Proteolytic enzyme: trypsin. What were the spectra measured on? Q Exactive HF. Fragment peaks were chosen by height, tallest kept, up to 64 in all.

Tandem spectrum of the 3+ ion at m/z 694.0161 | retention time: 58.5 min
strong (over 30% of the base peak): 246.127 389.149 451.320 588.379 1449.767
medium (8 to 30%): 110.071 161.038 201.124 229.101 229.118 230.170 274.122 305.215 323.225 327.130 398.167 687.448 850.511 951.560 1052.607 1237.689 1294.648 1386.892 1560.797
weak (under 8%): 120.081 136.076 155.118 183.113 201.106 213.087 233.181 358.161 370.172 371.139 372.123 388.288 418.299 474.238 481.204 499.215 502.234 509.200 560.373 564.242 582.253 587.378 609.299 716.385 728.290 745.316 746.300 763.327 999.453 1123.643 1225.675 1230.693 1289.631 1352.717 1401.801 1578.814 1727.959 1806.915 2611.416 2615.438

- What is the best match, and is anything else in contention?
  C(cam)IDLEPDNATTYVHK(tmtpro) (firm, 99%)

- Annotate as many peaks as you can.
  451.32 → y1
588.38 → y2
687.45 → y3
850.51 → y4
951.56 → y5
1052.61 → y6
1123.64 → y7
1237.69 → y8
1352.72 → y9
1449.77 → y10
1578.81 → y11
1806.92 → y13
274.12 → b2
389.15 → b3
502.23 → b4
716.39 → y10-H2O++
1560.80 → y11-H2O
371.14 → b3-H2O
246.13 → a2
474.24 → a4
201.12 → internal-ID-CO
213.09 → internal-PD
229.12 → internal-ID
327.13 → internal-PDN
358.16 → internal-DLE
398.17 → internal-PDNA
499.22 → internal-PDNAT
110.07 → immonium H
136.08 → immonium Y
305.22 → tag ion

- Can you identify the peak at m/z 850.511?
  The peak at m/z 850.511 is assigned to y4, which represents the last 4 residues (YVHK), charge 1+.

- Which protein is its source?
  Mitochondrial import receptor subunit TOM70 (Tomm70, Q75Q39), residues 504 to 518.

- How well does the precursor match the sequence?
  Theory gives m/z 694.0162; the error is then -0.1 ppm.